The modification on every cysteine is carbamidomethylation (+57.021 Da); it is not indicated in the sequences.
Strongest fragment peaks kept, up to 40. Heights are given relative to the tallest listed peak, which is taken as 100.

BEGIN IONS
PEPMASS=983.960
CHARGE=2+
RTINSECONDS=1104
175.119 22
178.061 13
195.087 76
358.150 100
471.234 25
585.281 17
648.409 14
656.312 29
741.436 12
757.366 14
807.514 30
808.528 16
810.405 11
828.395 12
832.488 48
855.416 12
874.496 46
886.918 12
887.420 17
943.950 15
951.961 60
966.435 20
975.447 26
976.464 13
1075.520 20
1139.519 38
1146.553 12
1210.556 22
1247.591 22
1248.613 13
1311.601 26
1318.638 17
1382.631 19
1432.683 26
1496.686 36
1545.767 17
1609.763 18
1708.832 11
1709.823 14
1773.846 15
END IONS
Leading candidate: GHYLNATAGTCEEM[Oxidation]IKR
Est. probability: 99%
Other possibilities: none close
Elemental formula: C81H131N25O28S2; Monoisotopic mass: 1965.9037 Da; Cleavages seen: 8 of 16; Source protein: Ribulose bisphosphate carboxylase large chain (rbcL, Q3C1J4); Location: 237-253; Stretches of unproven order: G1-H2, G9-K16
Fragment annotation: 175.119 y1; 1139.519 y9; 1210.556 y10; 1311.601 y11; 1382.631 y12; 1496.686 y13; 1609.763 y14; 886.918 y15++; 195.087 b2; 358.150 b3; 471.234 b4; 585.281 b5; 656.312 b6; 757.366 b7; 828.395 b8; 1075.520 y9-CH4SO; 1146.553 y10-CH4SO; 1318.638 y12-CH4SO; 1432.683 y13-CH4SO; 1545.767 y14-CH4SO; 1708.832 y15-CH4SO; 951.961 precursor-CH4SO++; 975.447 precursor-NH3++; 887.420 y15++ iso1; 1709.823 y15-CH4SO iso1

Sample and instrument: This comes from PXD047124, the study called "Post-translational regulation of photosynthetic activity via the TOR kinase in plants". The analysed material came from Nicotiana benthamiana. The study asks how TOR kinase regulates the chloroplast ppGpp synthase RSH3. Proteomic runs in Nicotiana benthamiana leaves test proximity labelling of proteins by TurboID-LST8 against a TurboID-YFP control (with or without co-expressed RSH3-GFP, 30 min or 2 h biotin). They also map phosphosites on immunoprecipitated RSH3 N-terminal region-GFP after TOR inhibition with AZD-8055 or a mock control. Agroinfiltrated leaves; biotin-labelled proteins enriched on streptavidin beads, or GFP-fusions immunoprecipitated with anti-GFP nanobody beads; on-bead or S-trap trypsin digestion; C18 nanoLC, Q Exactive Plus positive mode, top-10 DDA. Experimental condition: material: leaf. The enzyme used for digestion was trypsin. Fragmentation type: HCD.